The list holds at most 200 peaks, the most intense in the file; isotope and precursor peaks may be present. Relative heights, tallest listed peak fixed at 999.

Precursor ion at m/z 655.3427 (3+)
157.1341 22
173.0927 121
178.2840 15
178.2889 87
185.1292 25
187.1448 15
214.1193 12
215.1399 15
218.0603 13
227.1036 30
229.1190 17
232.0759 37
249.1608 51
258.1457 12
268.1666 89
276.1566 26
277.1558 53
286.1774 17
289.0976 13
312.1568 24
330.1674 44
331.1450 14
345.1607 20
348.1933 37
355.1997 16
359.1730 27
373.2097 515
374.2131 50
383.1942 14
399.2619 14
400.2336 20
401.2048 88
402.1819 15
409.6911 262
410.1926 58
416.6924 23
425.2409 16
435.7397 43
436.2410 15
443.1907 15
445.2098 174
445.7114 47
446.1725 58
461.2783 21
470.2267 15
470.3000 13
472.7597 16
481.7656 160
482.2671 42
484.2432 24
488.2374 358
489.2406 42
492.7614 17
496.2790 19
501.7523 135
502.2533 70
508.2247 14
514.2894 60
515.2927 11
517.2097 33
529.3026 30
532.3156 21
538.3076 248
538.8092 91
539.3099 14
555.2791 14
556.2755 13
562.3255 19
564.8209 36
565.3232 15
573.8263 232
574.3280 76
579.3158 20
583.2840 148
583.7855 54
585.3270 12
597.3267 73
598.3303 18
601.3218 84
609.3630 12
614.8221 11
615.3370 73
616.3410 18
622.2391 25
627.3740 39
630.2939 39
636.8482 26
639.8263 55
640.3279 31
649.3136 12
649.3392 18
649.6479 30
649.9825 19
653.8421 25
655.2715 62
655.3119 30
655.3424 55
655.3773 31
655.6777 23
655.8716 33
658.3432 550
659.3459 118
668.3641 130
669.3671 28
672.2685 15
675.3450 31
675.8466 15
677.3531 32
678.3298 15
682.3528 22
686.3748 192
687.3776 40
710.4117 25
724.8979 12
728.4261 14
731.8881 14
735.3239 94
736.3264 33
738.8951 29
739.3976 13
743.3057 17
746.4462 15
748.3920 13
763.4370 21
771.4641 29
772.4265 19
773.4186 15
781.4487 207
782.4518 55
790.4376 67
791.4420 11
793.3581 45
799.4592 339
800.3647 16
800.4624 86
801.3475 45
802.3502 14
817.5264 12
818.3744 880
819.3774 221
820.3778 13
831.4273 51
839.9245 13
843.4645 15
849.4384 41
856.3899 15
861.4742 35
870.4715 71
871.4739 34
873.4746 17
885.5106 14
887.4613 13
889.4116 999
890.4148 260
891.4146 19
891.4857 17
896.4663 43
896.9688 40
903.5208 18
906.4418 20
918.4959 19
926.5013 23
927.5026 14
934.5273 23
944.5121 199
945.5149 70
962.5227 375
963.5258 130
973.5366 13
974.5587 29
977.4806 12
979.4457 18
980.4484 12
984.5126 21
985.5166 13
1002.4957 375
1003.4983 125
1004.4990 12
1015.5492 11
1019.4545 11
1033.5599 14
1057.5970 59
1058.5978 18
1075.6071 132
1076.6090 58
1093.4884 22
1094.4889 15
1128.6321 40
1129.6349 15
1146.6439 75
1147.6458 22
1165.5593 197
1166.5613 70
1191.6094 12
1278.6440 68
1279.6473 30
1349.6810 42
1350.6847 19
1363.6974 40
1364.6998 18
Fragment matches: 157.1341 -> int(LA-CO); 173.0927 -> b2+; 185.1292 -> int(LA); 187.1448 -> int(TL-CO); 215.1399 -> int(TL); 218.0603 -> int(C[Carbamidomethyl]G); 227.1036 -> int(PE); 229.1190 -> int(LD); 232.0759 -> int(AC[Carbamidomethyl]); 249.1608 -> int(LY-CO); 258.1457 -> y2-H2O+; 268.1666 -> b3-H2O+; 276.1566 -> y2+; 277.1558 -> int(LY); 286.1774 -> b3+; 289.0976 -> int(AC[Carbamidomethyl]G); 312.1568 -> int(TLD-H2O); 330.1674 -> int(TLD); 331.1450 -> int(C[Carbamidomethyl]GI); 345.1607 -> int(LAC[Carbamidomethyl]); 348.1933 -> int(ALY); 355.1997 -> y3-H2O+; 373.2097 -> y3+; 374.2131 -> y3+ isotope; 383.1942 -> b4-H2O+; 399.2619 -> int(TLAL); 401.2048 -> b4+; 402.1819 -> int(LAC[Carbamidomethyl]G); 409.6911 -> y7++; 410.1926 -> y7++ isotope; 445.2098 -> y8++; 445.7114 -> y8++ isotope; 446.1725 -> int(C[Carbamidomethyl]GID); 461.2783 -> int(LALY); 470.2267 -> y4-H2O+; 484.2432 -> b5-H2O+; 488.2374 -> y4+; 489.2406 -> y4+ isotope; 501.7523 -> y9++; 502.2533 -> y9++ isotope; 508.2247 -> int(YLAC[Carbamidomethyl]); 583.2840 -> y10++; 583.7855 -> y10++ isotope; 597.3267 -> b6-H2O+; 598.3303 -> b6-H2O+ isotope; 601.3218 -> y5+; 615.3370 -> b6+; 616.3410 -> b6+ isotope; 639.8263 -> y11++; 640.3279 -> y11++ isotope; 649.3392 -> p-H2O+++; 655.3424 -> p+++; 655.6777 -> p+++ isotope; 658.3432 -> y6+; 659.3459 -> y6+ isotope; 668.3641 -> b7-H2O+; 669.3671 -> b7-H2O+ isotope; 675.3450 -> y12++; 675.8466 -> y12++ isotope; 686.3748 -> b7+; 687.3776 -> b7+ isotope; 731.8881 -> y13++; 771.4641 -> a8+; 781.4487 -> b8-H2O+; 782.4518 -> b8-H2O+ isotope; 799.4592 -> b8+; 800.3647 -> y7-H2O+; 800.4624 -> b8+ isotope; 801.3475 -> y7-NH3+; 802.3502 -> y7-NH3+ isotope; 818.3744 -> y7+; 819.3774 -> y7+ isotope; 820.3778 -> y7+ 2nd isotope; 839.9245 -> y15++; 887.4613 -> y16-H2O++; 889.4116 -> y8+; 890.4148 -> y8+ isotope; 891.4146 -> y8+ 2nd isotope; 896.4663 -> y16++; 896.9688 -> y16++ isotope; 934.5273 -> a9+; 944.5121 -> b9-H2O+; 945.5149 -> b9-H2O+ isotope; 962.5227 -> b9+; 963.5258 -> b9+ isotope; 1002.4957 -> y9+; 1003.4983 -> y9+ isotope; 1004.4990 -> y9+ 2nd isotope; 1057.5970 -> b10-H2O+; 1058.5978 -> b10-H2O+ isotope; 1075.6071 -> b10+; 1076.6090 -> b10+ isotope; 1128.6321 -> b11-H2O+; 1129.6349 -> b11-H2O+ isotope; 1146.6439 -> b11+; 1147.6458 -> b11+ isotope; 1165.5593 -> y10+; 1166.5613 -> y10+ isotope; 1278.6440 -> y11+; 1279.6473 -> y11+ isotope; 1349.6810 -> y12+; 1350.6847 -> y12+ isotope; 1363.6974 -> b13+; 1364.6998 -> b13+ isotope
Best candidate: ATLDTLALYLAC[Carbamidomethyl]GIDPEK (confidence 98%)
PTMs: carbamidomethylation on C12
Elemental formula: C87H142N20O29S
Precursor mass error: +4.6 ppm
Backbone bonds with an ion: 15 of 17
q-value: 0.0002
Protein: Tryptophan--tRNA ligase (trpS, P67589)
Location: 59-76
Species: Escherichia coli
Order taken from the database: A1-T2, E17-K18

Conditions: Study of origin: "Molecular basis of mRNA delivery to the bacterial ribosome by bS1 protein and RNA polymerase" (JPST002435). The sample material stems from Escherichia coli. Conditions of this sample: fraction: peptide SEC fraction 8. Cleavage enzyme: trypsin. Spectra were recorded on Orbitrap Fusion Lumos using HCD fragmentation.